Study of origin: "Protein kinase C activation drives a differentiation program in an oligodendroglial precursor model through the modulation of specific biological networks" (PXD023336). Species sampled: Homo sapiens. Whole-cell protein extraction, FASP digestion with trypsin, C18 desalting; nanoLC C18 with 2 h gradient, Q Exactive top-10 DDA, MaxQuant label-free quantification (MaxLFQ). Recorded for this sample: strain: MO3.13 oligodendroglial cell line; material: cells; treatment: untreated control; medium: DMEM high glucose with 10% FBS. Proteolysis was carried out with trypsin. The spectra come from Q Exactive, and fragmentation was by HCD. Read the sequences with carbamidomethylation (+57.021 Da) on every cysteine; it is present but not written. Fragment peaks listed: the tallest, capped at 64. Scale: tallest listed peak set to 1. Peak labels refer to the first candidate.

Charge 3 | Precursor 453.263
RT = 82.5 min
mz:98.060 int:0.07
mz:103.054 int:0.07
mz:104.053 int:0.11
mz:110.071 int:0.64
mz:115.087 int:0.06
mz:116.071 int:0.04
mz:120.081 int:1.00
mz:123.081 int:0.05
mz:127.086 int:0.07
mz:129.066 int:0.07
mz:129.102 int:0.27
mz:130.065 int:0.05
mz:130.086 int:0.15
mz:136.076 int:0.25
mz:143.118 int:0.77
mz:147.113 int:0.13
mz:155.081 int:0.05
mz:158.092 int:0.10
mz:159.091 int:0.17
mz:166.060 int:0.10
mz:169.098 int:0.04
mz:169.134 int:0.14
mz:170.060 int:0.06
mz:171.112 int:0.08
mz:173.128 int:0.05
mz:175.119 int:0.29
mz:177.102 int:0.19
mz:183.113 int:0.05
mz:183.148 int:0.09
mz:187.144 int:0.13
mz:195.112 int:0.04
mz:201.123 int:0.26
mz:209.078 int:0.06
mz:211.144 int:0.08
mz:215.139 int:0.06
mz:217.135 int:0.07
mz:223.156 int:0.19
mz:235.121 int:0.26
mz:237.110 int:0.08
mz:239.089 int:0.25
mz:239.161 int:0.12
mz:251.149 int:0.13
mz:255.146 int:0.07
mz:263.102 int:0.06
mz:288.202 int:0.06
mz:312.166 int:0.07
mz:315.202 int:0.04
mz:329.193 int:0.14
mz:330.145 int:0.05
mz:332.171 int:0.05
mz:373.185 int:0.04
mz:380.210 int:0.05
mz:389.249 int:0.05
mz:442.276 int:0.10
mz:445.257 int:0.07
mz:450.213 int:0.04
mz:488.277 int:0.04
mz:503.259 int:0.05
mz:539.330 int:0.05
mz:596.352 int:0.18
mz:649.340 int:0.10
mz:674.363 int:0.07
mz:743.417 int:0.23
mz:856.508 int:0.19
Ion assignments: 175.119 is y(1); 329.193 is y(3); 442.276 is y(4); 539.330 is y(5); 596.352 is y(6); 743.417 is y(7); 856.508 is y(8); 171.112 is b(2); 158.092 is y(1)-17; 255.146 is y(2)-17; 312.166 is y(3)-17; 143.118 is a(2); 127.086 is int. GP-28; 155.081 is int. GP; 183.148 is int. LP-28; 195.112 is int. PP; 211.144 is int. LP; 223.156 is int. HL-28; 251.149 is int. HL; 332.171 is int. PPH; 445.257 is int. LPPH; 110.071 is imm(H); 120.081 is imm(F)
Sequence: GLPPHLFGPLGPR (very strong)
Mods: none; Formula: C65H100N18O14; Intensity explained: 54%; Bonds covered: 8 of 12; From protein: E3 ubiquitin-protein ligase TRIP12 (TRIP12, Q14669); Location: 410-422